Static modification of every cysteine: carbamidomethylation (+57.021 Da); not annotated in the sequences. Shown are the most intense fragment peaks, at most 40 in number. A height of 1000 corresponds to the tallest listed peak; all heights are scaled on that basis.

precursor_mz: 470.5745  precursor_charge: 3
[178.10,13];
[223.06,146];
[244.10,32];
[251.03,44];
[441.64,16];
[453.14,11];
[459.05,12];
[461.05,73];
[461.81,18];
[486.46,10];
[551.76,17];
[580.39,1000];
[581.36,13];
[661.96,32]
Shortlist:
1. SYGMNPTKDVVAK | fairly high, 90%
Mods: none
Chemical formula: C61H100N16O20S
Precursor error: -0.3 ppm
Backbone bonds with an ion: 2 of 12
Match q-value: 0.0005
Protein match: NADP-dependent malic enzyme, malate dehydrogenase (maeB, A0A0H3K8Z1)
Taxon: Staphylococcus aureus
Order not shown by the fragments: G3-K13
Fragment annotation: y11++ = 580.39; y12++ = 661.96; b2 = 251.03; a2 = 223.06

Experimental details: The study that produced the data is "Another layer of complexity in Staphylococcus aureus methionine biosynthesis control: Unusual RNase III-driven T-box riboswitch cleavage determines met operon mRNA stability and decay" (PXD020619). The sample was taken from Staphylococcus aureus subsp. aureus str. Newman. Experimental condition: strain: Newman; material: cells; medium: chemically defined medium without methionine; treatment: methionine addition after methionine deprivation; dose: 10 mM methionine. The protein sample was treated with trypsin for digestion. Fragment masses are of low resolution, good to about 0.5 m/z.